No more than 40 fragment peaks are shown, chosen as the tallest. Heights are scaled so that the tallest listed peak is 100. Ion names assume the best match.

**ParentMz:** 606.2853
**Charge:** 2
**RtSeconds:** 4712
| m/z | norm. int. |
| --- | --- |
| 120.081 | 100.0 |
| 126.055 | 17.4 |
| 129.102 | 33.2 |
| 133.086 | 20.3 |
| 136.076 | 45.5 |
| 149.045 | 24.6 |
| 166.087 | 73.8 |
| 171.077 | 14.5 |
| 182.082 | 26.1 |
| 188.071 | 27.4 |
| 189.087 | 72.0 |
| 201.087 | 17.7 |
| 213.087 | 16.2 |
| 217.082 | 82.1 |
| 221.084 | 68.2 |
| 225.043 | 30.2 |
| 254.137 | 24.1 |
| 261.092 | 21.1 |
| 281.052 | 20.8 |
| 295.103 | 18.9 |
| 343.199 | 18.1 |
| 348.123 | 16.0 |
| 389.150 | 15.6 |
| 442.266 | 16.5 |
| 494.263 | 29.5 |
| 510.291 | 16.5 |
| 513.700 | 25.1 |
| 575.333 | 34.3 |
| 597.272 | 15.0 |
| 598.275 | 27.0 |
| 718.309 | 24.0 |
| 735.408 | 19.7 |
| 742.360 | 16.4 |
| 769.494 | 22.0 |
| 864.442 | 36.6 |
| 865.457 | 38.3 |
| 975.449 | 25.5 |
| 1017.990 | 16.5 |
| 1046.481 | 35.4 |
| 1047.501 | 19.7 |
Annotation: 166.087 [y1 +F] | 494.263 [y4 +KEA] | 735.408 [y6 +QL] | 864.442 [y7 +E] | 217.082 [b2 +SE] | 348.123 [b3 +M] | 718.309 [b6 +EQL] | 975.449 [b8 +KE] | 1046.481 [b9 +A] | 189.087 [a2] | 597.272 [p-18(2+)] | 201.087 [internal EA] | 261.092 [internal EM] | 389.150 [internal MEQ] | 442.266 [internal LKEA] | 120.081 [imm. F]
Best hit: SEMEQLKEAF (0.99)
Matched intensity: 49% | Bond coverage: 6 of 9 | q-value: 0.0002 | From protein: Protein bicaudal D homolog 2 (BICD2, Q8TD16) | Observed mass: 1210.556 Da

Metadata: Species of origin: Homo sapiens. Sample details: material: primary tumor tissue (colon); clinical group: colorectal signet ring cell carcinoma; extract: HLA class I peptides (W6/32 immunoprecipitation). Keep in mind that nobody digested this sample with a protease before measuring it. Acquisition instrument: Orbitrap Ascend.